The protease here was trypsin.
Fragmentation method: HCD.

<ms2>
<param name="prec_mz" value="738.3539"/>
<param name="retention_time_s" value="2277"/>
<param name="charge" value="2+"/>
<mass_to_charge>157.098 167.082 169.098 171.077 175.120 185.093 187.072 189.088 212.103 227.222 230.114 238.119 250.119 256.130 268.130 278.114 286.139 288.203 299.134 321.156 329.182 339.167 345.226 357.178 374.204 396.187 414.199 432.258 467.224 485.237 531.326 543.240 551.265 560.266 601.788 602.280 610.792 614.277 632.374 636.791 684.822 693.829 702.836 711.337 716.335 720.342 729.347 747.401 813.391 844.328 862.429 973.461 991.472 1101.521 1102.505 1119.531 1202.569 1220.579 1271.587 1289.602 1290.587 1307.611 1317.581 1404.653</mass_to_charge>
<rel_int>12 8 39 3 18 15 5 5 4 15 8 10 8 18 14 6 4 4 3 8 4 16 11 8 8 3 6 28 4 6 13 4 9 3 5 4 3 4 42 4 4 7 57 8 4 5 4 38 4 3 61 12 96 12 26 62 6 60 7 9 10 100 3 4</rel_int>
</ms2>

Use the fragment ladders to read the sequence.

The neutral mass of the precursor (m/z 738.3539, 2+) is 1474.693 Da.

y ions read from the C-terminal end; the starting point is water plus a proton (19.018):
y1 175.120: +156.102 = R
y2 288.203: +113.083 = L/I
y3 345.226: +57.023 = G
y4 432.258: +87.032 = S
y5 531.326: +99.068 = V
y6 632.374: +101.048 = T
y7 747.401: +115.027 = D
y8 862.429: +115.028 = D
y9 991.472: +129.043 = E
y10 1119.531: +128.059 = Q
y11 1220.579: +101.048 = T
y12 1307.611: +87.032 = S
y13 1404.653: +97.042 = P
Gap between the last y ion and the whole peptide (MH+): 71.05 = A

b series from the N-terminal end, starting value H+ (1.007):
b2 169.098: +168.091 = tentatively A + P, order unknown
b3 256.130: +87.032 = S
b4 357.178: +101.048 = T
b5 485.237: +128.059 = Q
b6 614.277: +129.040 = E
b8 844.328: +230.051 = perhaps D + D

The matched peptide reads APSTQEDDTVSGIR and has a calculated mass of 1474.690 Da. The ladders do not distinguish L from I.

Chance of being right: 0.99
Marked peaks: y1 (175.120), y2 (288.203), y3 (345.226), y4 (432.258), y5 (531.326), y6 (632.374), y7 (747.401), y7(2+) (374.204), y8 (862.429), y9 (991.472), y10 (1119.531), y10(2+) (560.266), y11 (1220.579), y11(2+) (610.792), y12 (1307.611), y13 (1404.653), y13(2+) (702.836), b2 (169.098), b3 (256.130), b4 (357.178), b5 (485.237), b6 (614.277), b8 (844.328), y9-H2O (973.461), y10-H2O (1101.521), y10-NH3 (1102.505), y10-H2O(2+) (551.265), y11-H2O (1202.569), y11-H2O(2+) (601.788), y11-NH3(2+) (602.280), y12-H2O (1289.602), y12-NH3 (1290.587), y13-H2O(2+) (693.829), b3-H2O (238.119), b4-H2O (339.167), b5-H2O (467.224), a4 (329.182), p-H2O(2+) (729.347), int(PS-CO) (157.098), int(PS-H2O) (167.082), int(ST-H2O) (171.077), int(PS) (185.093), int(ST) (189.088), int(TQ-H2O) (212.103), int(TQ) (230.114), int(PST-H2O) (268.130), int(PST) (286.139), int(PSTQ) (414.199), int(PSTQE) (543.240)